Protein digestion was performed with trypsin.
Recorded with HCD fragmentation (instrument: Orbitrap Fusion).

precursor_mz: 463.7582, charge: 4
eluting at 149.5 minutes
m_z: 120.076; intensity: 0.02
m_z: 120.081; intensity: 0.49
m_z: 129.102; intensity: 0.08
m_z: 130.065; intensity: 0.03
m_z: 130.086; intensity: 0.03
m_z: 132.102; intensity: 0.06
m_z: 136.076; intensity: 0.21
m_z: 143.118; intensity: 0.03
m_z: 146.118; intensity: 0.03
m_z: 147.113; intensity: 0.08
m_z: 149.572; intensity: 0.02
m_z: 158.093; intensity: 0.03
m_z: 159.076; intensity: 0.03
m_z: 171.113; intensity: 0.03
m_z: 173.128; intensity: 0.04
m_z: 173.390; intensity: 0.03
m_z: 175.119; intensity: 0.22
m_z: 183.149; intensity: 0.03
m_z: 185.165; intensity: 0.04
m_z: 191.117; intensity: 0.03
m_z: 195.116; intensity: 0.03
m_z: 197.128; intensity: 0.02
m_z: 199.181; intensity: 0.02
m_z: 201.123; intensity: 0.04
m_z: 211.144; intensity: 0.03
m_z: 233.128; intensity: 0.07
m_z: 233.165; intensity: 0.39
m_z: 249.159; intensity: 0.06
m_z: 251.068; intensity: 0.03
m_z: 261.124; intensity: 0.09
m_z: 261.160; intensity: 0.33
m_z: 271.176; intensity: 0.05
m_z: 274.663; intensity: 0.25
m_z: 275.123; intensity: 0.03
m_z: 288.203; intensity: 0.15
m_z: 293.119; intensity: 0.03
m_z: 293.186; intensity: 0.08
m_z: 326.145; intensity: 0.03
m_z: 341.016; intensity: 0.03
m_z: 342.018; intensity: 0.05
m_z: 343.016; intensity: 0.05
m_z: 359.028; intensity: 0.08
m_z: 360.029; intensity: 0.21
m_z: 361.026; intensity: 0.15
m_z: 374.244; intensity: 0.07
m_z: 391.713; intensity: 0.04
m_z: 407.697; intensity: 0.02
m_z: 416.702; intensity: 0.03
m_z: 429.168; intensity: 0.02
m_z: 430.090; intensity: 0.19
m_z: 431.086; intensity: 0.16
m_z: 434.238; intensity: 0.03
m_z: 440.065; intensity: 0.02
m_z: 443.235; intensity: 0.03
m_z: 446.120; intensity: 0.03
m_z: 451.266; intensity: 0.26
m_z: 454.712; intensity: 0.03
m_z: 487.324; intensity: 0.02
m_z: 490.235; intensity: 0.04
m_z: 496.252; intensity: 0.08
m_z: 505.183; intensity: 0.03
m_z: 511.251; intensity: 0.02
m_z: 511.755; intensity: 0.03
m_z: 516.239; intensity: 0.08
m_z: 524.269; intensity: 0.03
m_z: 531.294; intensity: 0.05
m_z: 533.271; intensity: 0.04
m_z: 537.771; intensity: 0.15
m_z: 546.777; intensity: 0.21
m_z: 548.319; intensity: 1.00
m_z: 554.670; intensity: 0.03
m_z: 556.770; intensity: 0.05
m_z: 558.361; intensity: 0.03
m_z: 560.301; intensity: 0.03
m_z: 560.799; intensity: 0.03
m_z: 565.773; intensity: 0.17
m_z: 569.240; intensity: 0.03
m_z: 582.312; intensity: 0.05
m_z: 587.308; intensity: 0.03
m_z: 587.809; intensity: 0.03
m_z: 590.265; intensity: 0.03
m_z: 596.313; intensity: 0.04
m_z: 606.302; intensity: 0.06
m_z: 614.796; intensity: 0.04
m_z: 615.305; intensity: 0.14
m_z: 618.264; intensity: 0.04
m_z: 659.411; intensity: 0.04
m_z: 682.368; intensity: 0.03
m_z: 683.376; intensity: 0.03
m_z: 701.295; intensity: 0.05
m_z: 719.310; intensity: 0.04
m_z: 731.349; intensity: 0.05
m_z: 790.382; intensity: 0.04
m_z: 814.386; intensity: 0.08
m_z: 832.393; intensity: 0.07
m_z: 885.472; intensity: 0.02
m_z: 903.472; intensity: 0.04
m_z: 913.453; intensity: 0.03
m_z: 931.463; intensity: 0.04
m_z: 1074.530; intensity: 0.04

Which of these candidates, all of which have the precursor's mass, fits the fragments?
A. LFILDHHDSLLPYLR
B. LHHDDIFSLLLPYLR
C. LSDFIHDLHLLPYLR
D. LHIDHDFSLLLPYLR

LFILDHHDSLLPYLR, choice A.

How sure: very strong
Marked peaks: 175.12 -> y1 +R, 288.20 -> y2 +L, 451.27 -> y3 +Y, 548.32 -> y4 +P, 274.66 -> y4^2, 531.29 -> y13^3, 261.16 -> b2 +LF, 374.24 -> b3 +I, 487.32 -> b4 +L, 496.25 -> b8^2, 596.31 -> b10^2 +SL, 158.09 -> y1-NH3, 271.18 -> y2-NH3, 434.24 -> y3-NH3, 587.31 -> b10-H2O^2, 233.17 -> a2, 173.13 -> SL-CO internal, 183.15 -> LP-CO internal, 201.12 -> SL internal, 211.14 -> LP internal, 233.13 -> PY-CO internal, 261.12 -> PY internal, 275.12 -> HH internal, 120.08 -> imm(F), 136.08 -> imm(Y), 587.81 -> b10-H2O^2 isotope